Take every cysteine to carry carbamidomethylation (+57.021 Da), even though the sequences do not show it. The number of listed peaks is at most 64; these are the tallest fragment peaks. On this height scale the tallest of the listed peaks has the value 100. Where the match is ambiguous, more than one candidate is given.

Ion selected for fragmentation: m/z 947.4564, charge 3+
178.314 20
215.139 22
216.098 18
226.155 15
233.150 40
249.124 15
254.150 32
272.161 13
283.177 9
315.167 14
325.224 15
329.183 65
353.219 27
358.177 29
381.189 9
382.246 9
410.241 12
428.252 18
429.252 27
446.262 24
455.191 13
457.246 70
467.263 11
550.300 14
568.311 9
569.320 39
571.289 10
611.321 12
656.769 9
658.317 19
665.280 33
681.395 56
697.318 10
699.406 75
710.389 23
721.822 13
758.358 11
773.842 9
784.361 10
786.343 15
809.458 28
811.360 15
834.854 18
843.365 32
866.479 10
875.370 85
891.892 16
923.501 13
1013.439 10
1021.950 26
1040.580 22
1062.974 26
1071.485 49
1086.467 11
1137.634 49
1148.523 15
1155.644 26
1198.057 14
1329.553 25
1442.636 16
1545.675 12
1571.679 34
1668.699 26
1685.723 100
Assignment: IRGSEDGCPNNELENPPYVPGVVGGTL
How sure: firm, 99%
Modifications: only the fixed ones
Chemical formula: C121H190N34O43S
Theoretical neutral mass: 2839.3447 Da
Precursor error: +0.9 ppm
Matched intensity: 80%
Bonds covered: 14 of 26
Protein match: Lysosomal alpha-glucosidase (GAA, P10253)
Protein positions: 526-552
Measured neutral mass: 2839.347 Da
What each peak is: y2-H2O (215.139); internal GGT (216.098); y2 (233.150); internal VPG (254.150); y3-H2O (272.161); internal VGGT (315.167); y4-H2O (329.183); internal VPGV (353.219); b7++ (358.177); internal PGVVG (410.241); y5-H2O (428.252); y5 (446.262); internal PNNE (455.191); internal PPYV (457.246); internal PGVVGG (467.263); internal PPYVPG (611.321); b12-NH3++ (656.769); b6 (658.317); b12++ (665.280); y8-H2O (681.395); internal PNNELE (697.318); y8 (699.406); b13++ (721.822); b14++ (786.343); b15-NH3++ (834.854); b15++ (843.365); b8 (875.370); b16++ (891.892); b18-NH3++ (1013.439); b18++ (1021.950); y11-H2O (1040.580); b19-NH3++ (1062.974); b19++ (1071.485); b10 (1086.467); y12-H2O (1137.634); b21++ (1148.523); y12 (1155.644); b22++ (1198.057); b12 (1329.553); b13 (1442.636); b14 (1571.679); b15-NH3 (1668.699); b15 (1685.723)

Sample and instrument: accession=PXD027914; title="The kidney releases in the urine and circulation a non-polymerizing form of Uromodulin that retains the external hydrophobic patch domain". The specimen is from Homo sapiens. The sample: method: Orbitrap Fusion Lumos, chymotrypsin digest, EThcD. Enzyme: chymotrypsin. Frag. method: HCD.